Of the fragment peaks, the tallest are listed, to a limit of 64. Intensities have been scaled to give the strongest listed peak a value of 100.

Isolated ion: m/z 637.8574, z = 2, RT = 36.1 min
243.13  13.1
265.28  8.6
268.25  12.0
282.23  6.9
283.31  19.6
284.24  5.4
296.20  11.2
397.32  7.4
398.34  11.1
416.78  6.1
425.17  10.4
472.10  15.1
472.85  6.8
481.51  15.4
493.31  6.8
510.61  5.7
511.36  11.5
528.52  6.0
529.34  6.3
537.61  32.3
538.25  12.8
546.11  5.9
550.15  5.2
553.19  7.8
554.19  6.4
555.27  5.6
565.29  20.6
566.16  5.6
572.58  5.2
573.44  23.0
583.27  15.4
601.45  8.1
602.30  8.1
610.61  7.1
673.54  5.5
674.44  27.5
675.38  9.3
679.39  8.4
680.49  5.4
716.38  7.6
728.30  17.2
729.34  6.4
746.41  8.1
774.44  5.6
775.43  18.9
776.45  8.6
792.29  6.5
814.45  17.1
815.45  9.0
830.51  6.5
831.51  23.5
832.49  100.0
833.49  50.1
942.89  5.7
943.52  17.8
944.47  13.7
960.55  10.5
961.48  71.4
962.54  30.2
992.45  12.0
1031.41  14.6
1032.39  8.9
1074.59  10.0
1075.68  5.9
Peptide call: EAIEGTYIDK(+4)K(+4)
Reliability: firm
Runners-up: none in contention
Molecular formula: C56H83[2H]8N13O20; Source protein: Small ribosomal subunit protein uS17 (RPS11, P62280); Residues: 49-59; Organism: Homo sapiens; Precursor neutral mass: 1273.700 Da
Interpreted peaks:
283.31,y(2) +K(+4)K(+4)
398.34,y(3) +D
511.36,y(4) +I
674.44,y(5) +Y
775.43,y(6) +T
832.49,y(7) +G
416.78,y(7)^2
961.48,y(8) +E
481.51,y(8)^2
1074.59,y(9) +I
537.61,y(9)^2
573.44,y(10)^2 +A
992.45,b(9)
265.28,y(2)-H2O
493.31,y(4)-H2O
814.45,y(7)-H2O
943.52,y(8)-H2O
296.20,b(3)-H2O
425.17,b(4)-H2O
583.27,b(6)-H2O
746.41,b(7)-H2O
675.38,y(5) isotope
776.45,y(6) isotope
833.49,y(7) isotope
962.54,y(8) isotope
1075.68,y(9) isotope

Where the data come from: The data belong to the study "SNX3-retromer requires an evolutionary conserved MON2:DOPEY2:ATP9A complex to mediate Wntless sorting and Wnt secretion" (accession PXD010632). Sample source (organism): Homo sapiens. Experimental condition: strain: RPE-1; material: cell lysate; extract: GFP nanotrap immunoprecipitation; silac channels: GFP (light), GFP-SNX3 (medium), GFP-SNX12 (heavy). Enzyme used for proteolysis: trypsin. Instrument: LTQ Orbitrap Velos; fragmentation: CID. Fragment masses are of low resolution, good to about 0.5 m/z.